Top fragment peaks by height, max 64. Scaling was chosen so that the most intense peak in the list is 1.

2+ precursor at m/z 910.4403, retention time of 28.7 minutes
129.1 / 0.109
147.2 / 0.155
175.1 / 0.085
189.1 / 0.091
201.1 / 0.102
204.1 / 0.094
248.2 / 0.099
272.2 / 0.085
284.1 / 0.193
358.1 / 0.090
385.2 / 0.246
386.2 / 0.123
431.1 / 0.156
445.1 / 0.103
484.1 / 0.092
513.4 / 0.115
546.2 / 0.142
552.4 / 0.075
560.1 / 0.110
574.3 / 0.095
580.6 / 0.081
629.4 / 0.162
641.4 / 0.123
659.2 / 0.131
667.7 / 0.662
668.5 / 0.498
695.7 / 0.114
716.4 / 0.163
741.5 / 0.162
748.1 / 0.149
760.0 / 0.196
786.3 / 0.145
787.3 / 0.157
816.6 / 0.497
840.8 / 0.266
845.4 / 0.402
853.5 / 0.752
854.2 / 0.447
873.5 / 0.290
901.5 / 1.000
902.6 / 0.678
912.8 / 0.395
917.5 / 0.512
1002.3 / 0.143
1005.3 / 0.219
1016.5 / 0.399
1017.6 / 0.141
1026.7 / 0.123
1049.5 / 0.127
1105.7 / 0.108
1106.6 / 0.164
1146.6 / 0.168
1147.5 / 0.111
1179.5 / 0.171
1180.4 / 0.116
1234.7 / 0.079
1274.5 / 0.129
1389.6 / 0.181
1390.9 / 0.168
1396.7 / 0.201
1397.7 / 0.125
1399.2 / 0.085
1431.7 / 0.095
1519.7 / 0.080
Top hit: TSLEDEEVFEQKHTK, probability 99%
Modified residues: none
Cleavages seen: 11 of 14
Taxon: Mus musculus
Order not shown by the fragments: T1-S2, F9-E10
Ions assigned: y1 (147.2), y2 (248.2), y3 (385.2), y4 (513.4), y5 (641.4), y7 (917.5), y8 (1016.5), y10 (1274.5), y11 (1389.6), y12²⁺ (760.0), y13²⁺ (816.6), b2 (189.1), b4 (431.1), b5 (546.2), b10 (1179.5), y1-H2O (129.1), b3-H2O (284.1), b7-H2O (786.3), prec-H2O²⁺ (901.5), y8 iso1 (1017.6), b10 iso1 (1180.4)

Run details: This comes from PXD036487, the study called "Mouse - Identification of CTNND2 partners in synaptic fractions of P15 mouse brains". Organism of origin: Mus musculus. The study seeks binding partners of the synaptic protein CTNND2 (delta-catenin) in developing synapses. Synaptic membrane fractions from postnatal day 15 mouse brains were immunoprecipitated with an anti-CTNND2 antibody or control rabbit IgG, and the bound proteins were identified by LC-MS/MS. Recorded for this sample: strain: Swiss; material: brain synaptic membrane fraction; time: postnatal day 15. Protease: trypsin. How were the spectra acquired? On Orbitrap Fusion, using HCD. Fragments were measured at unit resolution, so match them within 0.5 m/z.